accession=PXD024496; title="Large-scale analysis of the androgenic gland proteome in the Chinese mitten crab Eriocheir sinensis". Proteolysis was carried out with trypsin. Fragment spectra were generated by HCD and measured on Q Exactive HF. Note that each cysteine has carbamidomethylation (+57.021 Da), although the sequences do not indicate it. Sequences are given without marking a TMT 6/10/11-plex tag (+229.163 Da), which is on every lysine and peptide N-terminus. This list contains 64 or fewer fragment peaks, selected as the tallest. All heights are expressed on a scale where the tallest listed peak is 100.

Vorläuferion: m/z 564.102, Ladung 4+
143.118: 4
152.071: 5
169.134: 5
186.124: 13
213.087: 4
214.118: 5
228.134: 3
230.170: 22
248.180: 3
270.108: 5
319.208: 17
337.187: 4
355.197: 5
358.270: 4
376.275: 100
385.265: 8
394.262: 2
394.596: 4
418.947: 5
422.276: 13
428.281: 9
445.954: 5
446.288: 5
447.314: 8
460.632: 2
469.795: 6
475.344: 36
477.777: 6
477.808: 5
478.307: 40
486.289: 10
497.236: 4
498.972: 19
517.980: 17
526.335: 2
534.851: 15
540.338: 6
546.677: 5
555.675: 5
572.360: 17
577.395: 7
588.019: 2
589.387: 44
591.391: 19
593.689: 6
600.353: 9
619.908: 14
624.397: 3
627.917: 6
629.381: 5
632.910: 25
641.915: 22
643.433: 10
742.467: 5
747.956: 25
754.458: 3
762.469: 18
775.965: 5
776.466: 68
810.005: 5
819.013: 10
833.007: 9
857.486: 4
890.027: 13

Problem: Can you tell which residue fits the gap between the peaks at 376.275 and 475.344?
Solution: Subtraction gives 99.069, which matches the residue mass of valine (V) (99.068).

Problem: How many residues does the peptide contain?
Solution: 14 residues.

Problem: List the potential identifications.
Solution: RKPDIITPN(+0.98)GLNVK
Match confidence: 0.95
Other candidates: none close

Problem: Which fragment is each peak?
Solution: {"y_1": 376.28, "b_10^2+": 776.47, "y_3": 589.39, "b_4^2+": 478.31, "y_2": 475.34, "b_9^2+": 747.96, "b_7-H2O^2+": 632.91, "cleaved tag": 230.17, "b_7^2+": 641.92, "b_6^2+": 591.39, "b_9^3+": 498.97, "b_4^3+": 319.21, "b_10^3+": 517.98, "y_3-NH3": 572.36, "b_5^2+": 534.85, "b_12^2+": 890.03, "internal NV-CO": 186.12, "y_7^2+": 486.29, "b_11^2+": 833.01, "b_7^3+": 428.28, "b_12^3+": 593.69, "y_7-NH3^2+": 477.78, "b_4-NH3^2+": 469.80, "internal NV": 214.12, "y_5-NH3": 742.47, "internal PN(+0.98)G": 270.11, "b_11^3+": 555.68, "b_6^3+": 394.60, "internal PN(+0.98)GLN": 497.24, "internal PD": 213.09, "y_6-NH3": 857.49, "internal LN": 228.13, "b_8^3+": 460.63, "b_5-NH3^2+": 526.34}

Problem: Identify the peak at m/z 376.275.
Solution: m/z 376.275 is assigned as y_1, that is, the last residue (K), charge 1+.

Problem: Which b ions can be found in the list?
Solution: b4, b5, b6, b7, b8, b9, b10, b11 and b12.

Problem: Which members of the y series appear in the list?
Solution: y1, y2, y3 and y7.